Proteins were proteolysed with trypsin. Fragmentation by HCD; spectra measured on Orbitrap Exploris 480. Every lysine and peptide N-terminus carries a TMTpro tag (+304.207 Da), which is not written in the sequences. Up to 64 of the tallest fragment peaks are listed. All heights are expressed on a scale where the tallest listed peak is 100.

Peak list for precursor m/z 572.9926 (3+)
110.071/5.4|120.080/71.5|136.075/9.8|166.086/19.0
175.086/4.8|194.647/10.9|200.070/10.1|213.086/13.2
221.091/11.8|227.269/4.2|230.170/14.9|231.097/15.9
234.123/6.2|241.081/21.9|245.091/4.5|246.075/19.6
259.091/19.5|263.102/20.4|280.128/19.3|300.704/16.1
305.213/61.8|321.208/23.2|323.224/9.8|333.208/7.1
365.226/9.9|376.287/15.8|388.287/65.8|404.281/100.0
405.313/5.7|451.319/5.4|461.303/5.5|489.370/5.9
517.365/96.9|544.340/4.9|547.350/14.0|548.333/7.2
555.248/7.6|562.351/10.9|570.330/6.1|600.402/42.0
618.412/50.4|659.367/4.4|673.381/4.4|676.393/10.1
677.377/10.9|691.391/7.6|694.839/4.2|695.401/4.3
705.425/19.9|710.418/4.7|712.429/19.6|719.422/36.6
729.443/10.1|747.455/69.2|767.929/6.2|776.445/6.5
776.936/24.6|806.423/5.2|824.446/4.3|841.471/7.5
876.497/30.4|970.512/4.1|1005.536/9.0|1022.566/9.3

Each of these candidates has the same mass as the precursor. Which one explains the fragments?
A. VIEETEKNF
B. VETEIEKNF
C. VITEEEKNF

Chosen: C (VITEEEKNF). b and y ions matched to peaks: 10 for A, 9 for B and 13 for C.

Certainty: 99%
Annotation:
m/z 166.086: y1
m/z 280.128: y2
m/z 712.429: y3
m/z 841.471: y4
m/z 970.512: y5
m/z 404.281: b1
m/z 517.365: b2
m/z 618.412: b3
m/z 747.455: b4
m/z 876.497: b5
m/z 1005.536: b6
m/z 719.422: b7^2
m/z 776.445: b8^2
m/z 263.102: y2-NH3
m/z 695.401: y3-NH3
m/z 824.446: y4-NH3
m/z 600.402: b3-H2O
m/z 729.443: b4-H2O
m/z 710.418: b7-H2O^2
m/z 767.929: b8-NH3^2
m/z 376.287: a1
m/z 489.370: a2
m/z 213.086: int(TE-H2O)
m/z 231.097: int(TE)
m/z 241.081: int(EE-H2O)
m/z 259.091: int(EE)
m/z 544.340: int(EK-H2O)
m/z 547.350: int(KN)
m/z 562.351: int(EK)
m/z 673.381: int(EEK-H2O)
m/z 676.393: int(EKN)
m/z 691.391: int(EEK)
m/z 120.080: immonium F
m/z 305.213: intact tag